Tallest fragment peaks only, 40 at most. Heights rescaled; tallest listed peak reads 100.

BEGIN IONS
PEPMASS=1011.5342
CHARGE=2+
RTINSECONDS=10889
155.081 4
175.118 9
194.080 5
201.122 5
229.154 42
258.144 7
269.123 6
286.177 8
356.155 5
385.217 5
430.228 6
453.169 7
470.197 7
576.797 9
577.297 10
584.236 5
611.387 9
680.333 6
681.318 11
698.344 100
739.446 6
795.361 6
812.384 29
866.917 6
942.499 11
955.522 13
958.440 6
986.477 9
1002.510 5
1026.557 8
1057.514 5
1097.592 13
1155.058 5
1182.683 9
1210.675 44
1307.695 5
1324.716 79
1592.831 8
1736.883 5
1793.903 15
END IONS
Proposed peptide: RLDLIQTDAAINPGNSGGPL (99%)
Mods: none | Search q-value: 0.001 | Neutral mass: 2021.054 Da | Termini: one end was not made by the enzyme | Residues the ladder does not order: R1-D3, T7-D8, P13-N15, S16-G17, P19-L20
Peak annotations: 698.344 y8; 1324.716 b12; 1210.675 b11; 229.154 y2; 812.384 y9; 1793.903 b18; 1097.592 b10; 955.522 b8; 681.318 y8-NH3; 1182.683 a11; 611.387 b5; 1026.557 b9; 1592.831 b15; 286.177 y3; 470.197 PGNSGG internal; 430.228 y5; 680.333 y8-H2O; 739.446 b6; 795.361 y9-NH3; 269.123 NPG internal; 1736.883 b17; 1307.695 b12-NH3; 385.217 b3; 356.155 PGNS internal; 155.081 PG internal

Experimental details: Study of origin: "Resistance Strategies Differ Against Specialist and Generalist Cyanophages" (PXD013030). The sample: organism: Synechococcus; treatment: cyanophage infection. The enzyme used for digestion was trypsin. Data were collected with HCD fragmentation on Q Exactive.